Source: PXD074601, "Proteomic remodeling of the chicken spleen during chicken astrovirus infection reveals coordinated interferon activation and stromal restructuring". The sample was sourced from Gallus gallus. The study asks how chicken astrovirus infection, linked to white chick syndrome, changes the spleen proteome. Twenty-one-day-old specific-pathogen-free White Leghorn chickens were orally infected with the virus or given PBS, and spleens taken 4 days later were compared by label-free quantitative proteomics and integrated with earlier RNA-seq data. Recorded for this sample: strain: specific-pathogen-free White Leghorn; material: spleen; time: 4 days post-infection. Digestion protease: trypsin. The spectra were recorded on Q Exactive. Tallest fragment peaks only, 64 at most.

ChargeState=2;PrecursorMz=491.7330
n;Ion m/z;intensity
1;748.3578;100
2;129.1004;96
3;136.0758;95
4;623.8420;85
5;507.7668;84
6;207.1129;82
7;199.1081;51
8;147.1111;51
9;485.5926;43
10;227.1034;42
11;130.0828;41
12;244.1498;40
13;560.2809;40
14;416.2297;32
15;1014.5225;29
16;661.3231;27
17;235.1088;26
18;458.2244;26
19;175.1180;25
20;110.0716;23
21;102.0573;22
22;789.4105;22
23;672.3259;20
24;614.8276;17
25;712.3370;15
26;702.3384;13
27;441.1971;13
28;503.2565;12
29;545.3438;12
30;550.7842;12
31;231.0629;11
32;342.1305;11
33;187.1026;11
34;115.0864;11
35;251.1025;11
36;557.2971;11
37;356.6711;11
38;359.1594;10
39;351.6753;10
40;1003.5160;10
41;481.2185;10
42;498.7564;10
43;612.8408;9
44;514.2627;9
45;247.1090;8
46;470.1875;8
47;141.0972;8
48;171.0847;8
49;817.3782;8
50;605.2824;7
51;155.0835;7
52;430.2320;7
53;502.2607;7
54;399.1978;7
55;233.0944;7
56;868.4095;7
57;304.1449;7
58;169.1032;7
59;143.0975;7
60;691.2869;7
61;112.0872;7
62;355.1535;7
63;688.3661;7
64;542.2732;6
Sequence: AYSTGSPGSR
Probability: 99%
Mass error: -0.1 ppm; Cleavages seen: 6 of 9; Organism: Gallus gallus; Precursor neutral mass: 981.451 Da; Order taken from the database: A1-Y2, P7-S9
Assigned peaks: 175.1180 (y1); 416.2297 (y4); 503.2565 (y5); 560.2809 (y6); 661.3231 (y7); 748.3578 (y8); 235.1088 (b2); 399.1978 (y4-NH3); 542.2732 (y6-H2O); 207.1129 (a2); 112.0872 (immonium R-NH3); 136.0758 (immonium Y)